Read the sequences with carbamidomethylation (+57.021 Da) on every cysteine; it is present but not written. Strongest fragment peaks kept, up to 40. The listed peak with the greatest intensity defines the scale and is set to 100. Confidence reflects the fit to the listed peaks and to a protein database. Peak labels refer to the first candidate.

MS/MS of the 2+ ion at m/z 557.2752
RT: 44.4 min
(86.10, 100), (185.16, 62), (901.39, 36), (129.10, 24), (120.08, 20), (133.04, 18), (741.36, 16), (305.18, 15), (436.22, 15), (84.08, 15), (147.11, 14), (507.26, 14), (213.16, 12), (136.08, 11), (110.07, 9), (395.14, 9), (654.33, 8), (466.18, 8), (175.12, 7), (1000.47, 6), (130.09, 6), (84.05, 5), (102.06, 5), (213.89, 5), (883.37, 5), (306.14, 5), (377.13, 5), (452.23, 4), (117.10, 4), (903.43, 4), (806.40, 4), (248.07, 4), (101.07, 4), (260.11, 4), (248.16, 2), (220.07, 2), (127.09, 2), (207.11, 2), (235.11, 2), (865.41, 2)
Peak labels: 147.11 = y1, 248.16 = y2, 305.18 = y3, 436.22 = y4, 507.26 = y5, 654.33 = y6, 741.36 = y7, 901.39 = y8, 1000.47 = y9, 213.16 = b2, 129.10 = y1-H2O, 130.09 = y1-NH3, 883.37 = y8-H2O, 185.16 = a2, 207.11 = SF-CO internal, 220.07 = CS-CO internal, 235.11 = SF internal, 248.07 = CS internal, 260.11 = VC internal, 306.14 = SFA internal, 377.13 = CSF-H2O internal, 395.14 = CSF internal, 466.18 = CSFA internal, 84.08 = K-NH3 immonium, 86.10 = L/I immonium, 120.08 = F immonium, 133.04 = C(cam) immonium
Peptide candidates:
1) IVCSFAMGTK, probability 99%
Modified residues: only the fixed ones | Formula: C48H80N12O14S2 | Mass error: +0.0 ppm | Intensity explained: 87% | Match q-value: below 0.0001 | Precursor neutral mass: 1112.536 Da | Order not shown by the fragments: none

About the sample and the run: Sample: Dreissena polymorpha. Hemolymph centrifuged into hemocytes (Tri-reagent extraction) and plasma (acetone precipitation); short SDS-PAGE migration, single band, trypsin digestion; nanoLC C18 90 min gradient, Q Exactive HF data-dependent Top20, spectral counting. Enzyme: trypsin. Instrument: Q Exactive HF.